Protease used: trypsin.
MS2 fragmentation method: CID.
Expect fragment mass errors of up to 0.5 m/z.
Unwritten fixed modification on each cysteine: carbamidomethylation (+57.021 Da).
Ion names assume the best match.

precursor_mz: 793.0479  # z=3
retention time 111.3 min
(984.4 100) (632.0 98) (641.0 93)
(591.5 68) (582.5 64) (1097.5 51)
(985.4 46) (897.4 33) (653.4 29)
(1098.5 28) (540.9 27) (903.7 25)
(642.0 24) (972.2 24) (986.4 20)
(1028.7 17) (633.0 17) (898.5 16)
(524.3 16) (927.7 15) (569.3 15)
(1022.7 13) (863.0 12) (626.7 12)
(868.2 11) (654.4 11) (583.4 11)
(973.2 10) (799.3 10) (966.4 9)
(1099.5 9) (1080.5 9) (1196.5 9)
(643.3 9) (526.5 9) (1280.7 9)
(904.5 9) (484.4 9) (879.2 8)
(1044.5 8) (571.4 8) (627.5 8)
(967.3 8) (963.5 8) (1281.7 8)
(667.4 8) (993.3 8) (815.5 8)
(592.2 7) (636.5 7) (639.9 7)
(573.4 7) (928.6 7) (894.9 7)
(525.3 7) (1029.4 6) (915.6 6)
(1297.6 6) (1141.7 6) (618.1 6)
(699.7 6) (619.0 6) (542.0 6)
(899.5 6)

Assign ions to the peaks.
524.3 -> y4, 653.4 -> y5 +E, 897.4 -> y7 +ED, 984.4 -> y8 +S, 1097.5 -> y9 +L, 1196.5 -> y10 +V, 1297.6 -> y11 +T, 868.2 -> y15^2, 903.7 -> y16^2 +A, 972.2 -> y17^2 +H, 1022.7 -> y18^2 +T, 643.3 -> b6, 799.3 -> b7 +R, 484.4 -> b9^2 +PA, 1080.5 -> b10 +L, 540.9 -> b10^2, 591.5 -> b11^2 +T, 1280.7 -> b12 +V, 641.0 -> b12^2, 863.0 -> b16^2, 927.7 -> b17^2 +E, 993.3 -> b18^2 +M, 1028.7 -> b19^2 +A, 966.4 -> y8-18, 582.5 -> b11-18^2, 632.0 -> b12-18^2, 525.3 -> y4 13C, 654.4 -> y5 13C, 898.5 -> y7 13C, 985.4 -> y8 13C, 1098.5 -> y9 13C, 1281.7 -> b12 13C

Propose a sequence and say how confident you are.
SDMTHARPALTVLSEDEMAFR (prob. 99%)